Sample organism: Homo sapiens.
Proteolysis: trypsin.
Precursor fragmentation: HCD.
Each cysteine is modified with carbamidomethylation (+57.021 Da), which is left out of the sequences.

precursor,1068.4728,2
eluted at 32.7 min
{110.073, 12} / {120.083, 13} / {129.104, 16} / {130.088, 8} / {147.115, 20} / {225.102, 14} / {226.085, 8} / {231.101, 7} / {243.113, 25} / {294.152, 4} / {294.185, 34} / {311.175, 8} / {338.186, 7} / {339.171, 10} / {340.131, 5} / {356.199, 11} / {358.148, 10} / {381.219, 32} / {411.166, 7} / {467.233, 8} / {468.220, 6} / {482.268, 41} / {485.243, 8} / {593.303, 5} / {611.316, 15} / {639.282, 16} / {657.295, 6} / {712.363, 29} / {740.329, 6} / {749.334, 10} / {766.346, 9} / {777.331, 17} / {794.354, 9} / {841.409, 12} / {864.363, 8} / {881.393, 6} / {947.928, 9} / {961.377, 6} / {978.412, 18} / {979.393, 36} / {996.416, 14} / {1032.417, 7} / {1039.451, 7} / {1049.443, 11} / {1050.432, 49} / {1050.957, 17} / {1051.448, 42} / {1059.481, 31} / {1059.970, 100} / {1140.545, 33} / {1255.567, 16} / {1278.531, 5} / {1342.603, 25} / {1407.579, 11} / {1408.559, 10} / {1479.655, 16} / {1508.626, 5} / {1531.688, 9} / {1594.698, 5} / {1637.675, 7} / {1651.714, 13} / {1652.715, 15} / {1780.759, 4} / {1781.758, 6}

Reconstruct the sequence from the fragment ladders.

Precursor record: m/z 1068.4728 | charge 2+ | neutral mass 2134.931 Da.

y ladder, read from the C-terminal end, beginning with water plus a proton (19.018):
y1 147.115: +128.097 = K
y2 294.185: +147.070 = F
y3 381.219: +87.034 = S
y4 482.268: +101.049 = T
y5 611.316: +129.048 = E
y6 712.363: +101.047 = T
y7 841.409: +129.046 = E
y 1140.545: +299.136 = an unresolved gap
y 1255.567: +115.022 = D
y 1342.603: +87.036 = S
y 1479.655: +137.052 = H
y 1594.698: +115.043 = D
y 1651.714: +57.016 = G
y 1780.759: +129.045 = E
How far from the last y ion to MH+? 355.18 = an unresolved gap

With a proton (1.007) as the starting point, the b ladder from the N-terminus reads:
b2 243.113: +242.106 = maybe N + Q; order not shown
b3 356.199: +113.086 = L/I
b4 485.243: +129.044 = E
b6 657.295: +172.052 = maybe D + G; order not shown
b7 794.354: +137.059 = H
b8 881.393: +87.039 = S
b9 996.416: +115.023 = D

So far the sequence reads (242.106 Da)LEGDHSD(299.136 Da)ETETSFK, with masses in place of the unread parts. I and L are not distinguished.

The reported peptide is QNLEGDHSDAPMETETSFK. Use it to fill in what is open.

242.106 Da is QN, whose residues add up to 242.102.
299.136 Da is APM, whose residues add up to 299.130.
The whole peptide comes to 2134.911 Da, against 2134.931 measured.

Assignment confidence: near certain
Peak labels: 110.073 = immonium H | 120.083 = immonium F | 129.104 = y1-H2O+ | 130.088 = y1-NH3+ | 147.115 = y1+ | 225.102 = b2-H2O+ | 226.085 = b2-NH3+ | 231.101 = int. ET | 243.113 = b2+ | 294.185 = y2+ | 338.186 = b3-H2O+ | 339.171 = b3-NH3+ | 340.131 = int. DHS | 356.199 = b3+ | 358.148 = int. PME | 381.219 = y3+ | 411.166 = int. HSDA | 467.233 = b4-H2O+ | 468.220 = b4-NH3+ | 482.268 = y4+ | 485.243 = b4+ | 593.303 = y5-H2O+ | 611.316 = y5+ | 639.282 = b6-H2O+ | 657.295 = b6+ | 712.363 = y6+ | 740.329 = y13++ | 777.331 = b7-NH3+ | 794.354 = b7+ | 841.409 = y7+ | 864.363 = b8-NH3+ | 881.393 = b8+ | 978.412 = b9-H2O+ | 979.393 = b9-NH3+ | 996.416 = b9+ | 1049.443 = b10-H2O+ | 1050.432 = b10-NH3+ | 1059.481 = precursor-H2O++ | 1059.970 = precursor-NH3++ | 1140.545 = y10+ | 1255.567 = y11+ | 1278.531 = b12-NH3+ | 1342.603 = y12+ | 1407.579 = b13-NH3+ | 1479.655 = y13+ | 1508.626 = b14-NH3+ | 1594.698 = y14+ | 1637.675 = b15-NH3+ | 1651.714 = y15+ | 1652.715 = y15+ 13C | 1780.759 = y16+ | 1781.758 = y16+ 13C